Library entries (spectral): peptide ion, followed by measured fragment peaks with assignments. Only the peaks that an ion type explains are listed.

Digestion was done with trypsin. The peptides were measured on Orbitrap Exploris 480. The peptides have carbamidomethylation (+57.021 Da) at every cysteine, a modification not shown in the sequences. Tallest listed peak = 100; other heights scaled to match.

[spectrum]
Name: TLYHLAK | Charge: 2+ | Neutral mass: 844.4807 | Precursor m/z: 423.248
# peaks
mz:110.07 ab:67 "imm H"
mz:129.10 ab:71 "y1-18"
mz:130.09 ab:24 "y1-17"
mz:136.08 ab:50 "imm Y"
mz:147.11 ab:54 "y1"
mz:187.14 ab:100 "a2"
mz:215.14 ab:19 "b2"
mz:218.15 ab:16 "y2"
mz:331.23 ab:18 "y3"
mz:414.21 ab:46 "int(LYH)"
mz:468.29 ab:22 "y4"
mz:631.36 ab:80 "y5"
Assignment confidence: very high, 99%

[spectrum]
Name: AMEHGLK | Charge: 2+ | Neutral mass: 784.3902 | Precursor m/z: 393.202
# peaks
mz:110.07 ab:13 "imm H"
mz:129.10 ab:23 "y1-18"
mz:130.09 ab:20 "y1-17"
mz:147.11 ab:23 "y1"
mz:175.09 ab:49 "a2"
mz:203.08 ab:11 "b2"
mz:306.12 ab:6 "int(EHG-18)"
mz:308.17 ab:7 "int(HGL)"
mz:317.22 ab:32 "y3"
mz:324.13 ab:16 "int(EHG)"
mz:437.21 ab:10 "int(EHGL)"
mz:454.28 ab:44 "y4"
mz:526.21 ab:13 "b5"
mz:565.31 ab:40 "y5-18"
mz:583.32 ab:87 "y5"
mz:714.36 ab:100 "y6"
Assignment confidence: very high, 99%

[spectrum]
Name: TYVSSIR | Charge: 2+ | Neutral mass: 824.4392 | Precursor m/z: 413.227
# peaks
mz:136.08 ab:27 "imm Y"
mz:175.12 ab:12 "y1"
mz:237.12 ab:72 "a2"
mz:265.12 ab:17 "b2"
mz:375.24 ab:4 "y3"
mz:462.27 ab:43 "y4"
mz:561.33 ab:100 "y5"
mz:724.40 ab:9 "y6"
Assignment confidence: very high, 99%

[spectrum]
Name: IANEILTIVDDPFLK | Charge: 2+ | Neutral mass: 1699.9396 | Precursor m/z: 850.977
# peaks
mz:120.08 ab:33 "imm F"
mz:129.10 ab:9 "y1-18"
mz:130.09 ab:9 "y1-17"
mz:147.11 ab:12 "y1"
mz:185.13 ab:10 "b2"
mz:244.09 ab:25 "int(NE)"
mz:260.20 ab:8 "y2"
mz:299.17 ab:18 "b3"
mz:315.13 ab:17 "int(ANE)"
mz:357.18 ab:23 "int(NEI)"
mz:400.22 ab:10 "a4"
mz:411.19 ab:10 "b4-17"
mz:428.21 ab:47 "b4"
mz:504.32 ab:83 "y4"
mz:513.31 ab:11 "a5"
mz:524.27 ab:9 "b5-17"
mz:541.30 ab:16 "b5"
mz:619.34 ab:20 "y5"
mz:734.37 ab:24 "y6"
mz:833.44 ab:40 "y7"
mz:946.52 ab:28 "y8"
mz:1047.57 ab:84 "y9"
mz:1160.66 ab:100 "y10"
mz:1273.74 ab:24 "y11"
Assignment confidence: very high, 99%